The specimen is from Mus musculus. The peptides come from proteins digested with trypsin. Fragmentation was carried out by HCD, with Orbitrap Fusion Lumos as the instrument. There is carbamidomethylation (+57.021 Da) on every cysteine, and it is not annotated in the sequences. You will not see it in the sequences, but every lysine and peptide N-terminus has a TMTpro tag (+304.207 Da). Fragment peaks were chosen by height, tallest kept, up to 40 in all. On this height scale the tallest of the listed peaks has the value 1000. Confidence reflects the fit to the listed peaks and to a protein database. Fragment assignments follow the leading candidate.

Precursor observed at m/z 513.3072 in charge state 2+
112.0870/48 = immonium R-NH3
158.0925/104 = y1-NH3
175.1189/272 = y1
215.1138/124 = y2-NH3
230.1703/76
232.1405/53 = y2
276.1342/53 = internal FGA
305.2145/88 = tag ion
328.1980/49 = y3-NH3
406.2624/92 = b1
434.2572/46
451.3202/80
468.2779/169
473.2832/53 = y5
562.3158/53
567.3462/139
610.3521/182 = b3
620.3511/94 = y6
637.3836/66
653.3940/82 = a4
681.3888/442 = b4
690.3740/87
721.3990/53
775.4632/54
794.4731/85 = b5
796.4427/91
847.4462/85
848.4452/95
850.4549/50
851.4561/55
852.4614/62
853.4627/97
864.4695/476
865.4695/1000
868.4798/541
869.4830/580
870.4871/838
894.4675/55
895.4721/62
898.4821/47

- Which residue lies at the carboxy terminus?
  Arginine, R.

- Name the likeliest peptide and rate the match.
  TFGAIGR
Reliability: 0.99